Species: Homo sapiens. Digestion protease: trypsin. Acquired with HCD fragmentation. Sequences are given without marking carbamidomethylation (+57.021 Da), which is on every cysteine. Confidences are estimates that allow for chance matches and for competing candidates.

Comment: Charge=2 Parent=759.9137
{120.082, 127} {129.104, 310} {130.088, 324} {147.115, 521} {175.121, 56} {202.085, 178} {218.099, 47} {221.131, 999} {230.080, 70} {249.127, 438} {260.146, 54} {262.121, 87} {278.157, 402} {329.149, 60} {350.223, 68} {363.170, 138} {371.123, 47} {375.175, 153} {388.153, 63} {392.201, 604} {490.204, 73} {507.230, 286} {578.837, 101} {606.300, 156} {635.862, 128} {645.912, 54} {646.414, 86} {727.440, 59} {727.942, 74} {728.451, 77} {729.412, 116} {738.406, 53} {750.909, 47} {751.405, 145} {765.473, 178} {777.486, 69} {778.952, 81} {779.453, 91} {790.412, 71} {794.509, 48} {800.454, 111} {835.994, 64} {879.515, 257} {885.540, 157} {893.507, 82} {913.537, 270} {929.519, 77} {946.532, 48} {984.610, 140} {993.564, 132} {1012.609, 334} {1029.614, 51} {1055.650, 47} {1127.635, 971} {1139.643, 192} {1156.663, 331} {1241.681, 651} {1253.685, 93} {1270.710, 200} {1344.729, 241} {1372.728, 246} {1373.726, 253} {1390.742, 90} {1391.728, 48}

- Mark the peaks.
  120.082 F immonium; 129.104 y1-H2O+; 130.088 y1-NH3+; 147.115 y1+; 202.085 DN-CO internal; 221.131 a2+; 230.080 DN internal; 249.127 b2+; 260.146 y2-H2O+; 262.121 FN internal; 278.157 y2+; 329.149 VDN internal; 363.170 b3+; 375.175 y3-NH3+; 392.201 y3+; 490.204 y4-NH3+; 507.230 y4+; 578.837 y10++; 606.300 y5+; 635.862 y11++; 729.412 b6+; 750.909 prec-H2O++; 751.405 prec-NH3++; 800.454 b7+; 885.540 a8+; 913.537 b8+; 946.532 y8+; 984.610 a9+; 1012.609 b9+; 1127.635 b10+; 1139.643 y10-NH3+; 1156.663 y10+; 1241.681 b11+; 1253.685 y11-NH3+; 1270.710 y11+; 1344.729 a12+; 1372.728 b12+; 1373.726 b12+ isotope

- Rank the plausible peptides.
  TFNPIRAIVDNMK
Probability: 99%
Could also be: nothing close

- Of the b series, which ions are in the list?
  b2, b3, b6, b7, b8, b9, b10, b11 and b12.